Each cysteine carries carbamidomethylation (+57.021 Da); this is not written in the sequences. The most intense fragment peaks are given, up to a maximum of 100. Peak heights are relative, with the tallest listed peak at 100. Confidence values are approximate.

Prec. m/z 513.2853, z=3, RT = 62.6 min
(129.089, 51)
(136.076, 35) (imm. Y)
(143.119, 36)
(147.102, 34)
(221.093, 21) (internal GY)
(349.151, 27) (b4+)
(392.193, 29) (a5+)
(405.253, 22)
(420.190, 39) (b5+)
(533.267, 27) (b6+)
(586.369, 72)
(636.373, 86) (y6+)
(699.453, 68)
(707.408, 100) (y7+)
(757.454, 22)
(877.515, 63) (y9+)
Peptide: AGGYAIQGLAGSFVVK
Posterior probability: 90%
Chemical formula: C71H112N18O20
Calculated monoisotopic mass: 1536.8300 Da
Precursor error: +2.6 ppm
Matched intensity: 58%
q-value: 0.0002
Source protein: dTTP/UTP pyrophosphatase (BruAb1_0276, Q57FA3)
Residues: 157-172

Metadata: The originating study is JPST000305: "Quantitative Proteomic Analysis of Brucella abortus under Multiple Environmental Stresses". The sample originates from Brucella abortus. Conditions of this sample: strain: 104-M; material: cells. Digestion: trypsin. Recorded on Q Exactive.